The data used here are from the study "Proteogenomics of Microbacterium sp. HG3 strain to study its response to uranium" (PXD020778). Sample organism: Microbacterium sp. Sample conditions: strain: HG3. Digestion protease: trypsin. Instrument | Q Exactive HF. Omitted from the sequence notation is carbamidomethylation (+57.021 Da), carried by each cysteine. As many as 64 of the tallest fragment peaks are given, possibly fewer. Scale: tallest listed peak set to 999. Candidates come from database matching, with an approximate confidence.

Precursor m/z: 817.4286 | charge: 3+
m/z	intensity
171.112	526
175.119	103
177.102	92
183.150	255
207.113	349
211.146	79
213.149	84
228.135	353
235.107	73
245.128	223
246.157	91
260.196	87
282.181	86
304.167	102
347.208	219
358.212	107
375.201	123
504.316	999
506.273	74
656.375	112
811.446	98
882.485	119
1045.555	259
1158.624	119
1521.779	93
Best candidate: AVGFVGSTPIAEYIYATAAAHGKR
Assignment confidence: very likely
Modifications: none | Elemental formula: C112H172N30O32 | Calculated mass: 2449.2754 Da | Mass error: -4.7 ppm | Share of listed intensity explained: 46% | Order taken from the database: A1-V2, V5-I10, A11-Y13, T17-K23
Peak annotations: [(175.119, "y1"), (811.446, "y8"), (882.485, "y9"), (1045.555, "y10"), (1158.624, "y11"), (1521.779, "y14"), (171.112, "b2"), (228.135, "b3"), (375.201, "b4"), (347.208, "a4"), (282.181, "internal PIA"), (304.167, "internal VGF")]